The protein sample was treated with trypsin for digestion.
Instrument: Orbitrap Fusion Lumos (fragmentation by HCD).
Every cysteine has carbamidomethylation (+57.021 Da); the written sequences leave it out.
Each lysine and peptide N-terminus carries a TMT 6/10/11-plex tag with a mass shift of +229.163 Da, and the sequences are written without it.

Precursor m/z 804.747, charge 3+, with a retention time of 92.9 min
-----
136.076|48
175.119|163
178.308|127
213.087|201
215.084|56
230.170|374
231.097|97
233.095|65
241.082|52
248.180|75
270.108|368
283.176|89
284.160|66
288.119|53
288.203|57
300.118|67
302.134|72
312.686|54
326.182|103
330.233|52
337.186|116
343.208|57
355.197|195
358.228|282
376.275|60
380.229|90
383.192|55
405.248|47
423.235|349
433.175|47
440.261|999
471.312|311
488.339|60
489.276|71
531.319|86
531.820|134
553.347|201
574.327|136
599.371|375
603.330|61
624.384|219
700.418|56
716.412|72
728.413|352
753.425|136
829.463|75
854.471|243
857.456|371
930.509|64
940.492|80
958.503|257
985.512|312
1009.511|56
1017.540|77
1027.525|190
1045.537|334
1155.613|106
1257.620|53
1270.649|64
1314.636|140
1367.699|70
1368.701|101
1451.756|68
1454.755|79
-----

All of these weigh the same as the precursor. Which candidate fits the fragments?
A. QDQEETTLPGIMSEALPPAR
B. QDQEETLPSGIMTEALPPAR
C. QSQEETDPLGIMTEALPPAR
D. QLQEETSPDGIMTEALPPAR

D, which is QLQEETSPDGIMTEALPPAR. In terms of matched b and y ions, the counts are 7 for A, 12 for B, 12 for C and 20 for D.

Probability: 99%
Peaks accounted for:
440.261	y4
599.371	b3
230.170	whole tag
857.456	b5
270.108	PDG internal
728.413	b4
423.235	y4-NH3
1045.537	b7
985.512	y9
471.312	b2
358.228	b1
958.503	b6
854.471	y8
624.384	y6
213.087	PD internal
553.347	y5
1027.525	b7-H2O
175.119	y1
1314.636	b10
753.425	y7
1155.613	y11
326.182	y3-NH3
1368.701	y13 isotope
231.097	ET internal
940.492	b6-H2O
1017.540	a7
829.463	a5
302.134	TEA internal
1367.699	y13
300.118	SPD internal
233.095	MT internal
1270.649	y12
930.509	a6
343.208	y3
215.084	MT-H2O internal
700.418	a4
383.192	PDGI internal
1257.620	b9
330.233	a1
433.175	MTEA internal